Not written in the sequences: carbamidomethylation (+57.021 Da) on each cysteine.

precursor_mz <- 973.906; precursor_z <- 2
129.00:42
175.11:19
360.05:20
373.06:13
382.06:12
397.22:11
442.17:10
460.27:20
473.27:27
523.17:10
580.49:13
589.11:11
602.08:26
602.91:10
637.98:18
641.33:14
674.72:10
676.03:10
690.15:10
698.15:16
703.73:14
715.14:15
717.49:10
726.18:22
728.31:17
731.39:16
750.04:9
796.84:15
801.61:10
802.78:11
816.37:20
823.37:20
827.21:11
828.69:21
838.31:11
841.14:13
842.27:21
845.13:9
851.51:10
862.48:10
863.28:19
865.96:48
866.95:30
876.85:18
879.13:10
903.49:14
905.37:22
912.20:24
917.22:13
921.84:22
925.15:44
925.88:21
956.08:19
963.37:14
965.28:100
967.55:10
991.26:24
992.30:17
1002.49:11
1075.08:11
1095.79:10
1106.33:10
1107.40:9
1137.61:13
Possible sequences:
1. SEKDEHDDEMEELGQR - 99%
Modified residues: none
Theoretical neutral mass: 1945.7960 Da
Matched intensity: 30%
Bonds covered: 12 of 15
Precursor neutral mass: 1945.797 Da
Peak identities:
- y1, 175.11
- y3, 360.05
- b4-H2O, 442.17
- b4, 460.27
- y4, 473.27
- b5, 589.11
- y5, 602.08
- y5 isotope, 602.91
- a6, 698.15
- b6, 726.18
- y6, 731.39
- b7, 841.14
- y7, 862.48
- y14++, 865.96
- b8, 956.08
- y8, 991.26
- y8 isotope, 992.30
- y9, 1106.33

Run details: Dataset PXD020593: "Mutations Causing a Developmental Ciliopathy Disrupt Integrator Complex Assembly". Organisms in this study: Drosophila melanogaster and Homo sapiens. Nuclear extracts, anti-FLAG agarose immunoprecipitation, S-Trap digestion with trypsin; nanoLC-MS/MS on C18 PepMap column, Orbitrap Fusion, positive mode top-speed DDA with ion-trap CID MS/MS, label free. The proteins were cleaved with trypsin. Instrument = Orbitrap Fusion. Fragment masses are of low resolution, good to about 0.5 m/z.